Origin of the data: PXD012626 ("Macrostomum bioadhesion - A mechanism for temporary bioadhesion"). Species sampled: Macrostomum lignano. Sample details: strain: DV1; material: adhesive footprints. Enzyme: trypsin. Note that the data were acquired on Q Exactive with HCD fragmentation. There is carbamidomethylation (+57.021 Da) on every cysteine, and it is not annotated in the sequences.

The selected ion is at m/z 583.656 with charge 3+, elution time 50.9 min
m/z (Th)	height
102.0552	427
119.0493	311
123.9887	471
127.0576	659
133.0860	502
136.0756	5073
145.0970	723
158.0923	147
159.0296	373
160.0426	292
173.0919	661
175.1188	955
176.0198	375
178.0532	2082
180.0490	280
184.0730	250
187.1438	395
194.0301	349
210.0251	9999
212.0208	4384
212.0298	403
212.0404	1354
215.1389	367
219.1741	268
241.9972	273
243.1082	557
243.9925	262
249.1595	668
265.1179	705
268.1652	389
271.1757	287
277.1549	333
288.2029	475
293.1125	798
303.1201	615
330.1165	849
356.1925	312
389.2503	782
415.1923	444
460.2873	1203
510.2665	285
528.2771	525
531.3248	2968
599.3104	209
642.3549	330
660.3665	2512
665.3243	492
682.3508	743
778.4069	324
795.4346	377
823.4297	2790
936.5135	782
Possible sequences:
1. TANQLATILYEAATLR (0.99)
Theoretical neutral mass: 1747.9468 Da | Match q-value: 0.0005 | Neutral mass: 1747.946 Da
Peak assignments:
136.0756 Y immonium
531.3248 y5
823.4297 y7
660.3665 y6
460.2873 y4
175.1188 y1
293.1125 YE internal
936.5135 y8
389.2503 y3
682.3508 b7-18
145.0970 a2
265.1179 YE-28 internal
249.1595 LY-28 internal
173.0919 b2
243.1082 NQ internal
528.2771 b5
288.2029 y2
415.1923 b4
102.0552 E immonium
187.1438 TI-28 internal
795.4346 b8-18
215.1389 TI internal
277.1549 LY internal
642.3549 y6-18
356.1925 NQL internal
271.1757 y2-17
510.2665 b5-18
599.3104 b6
158.0923 y1-17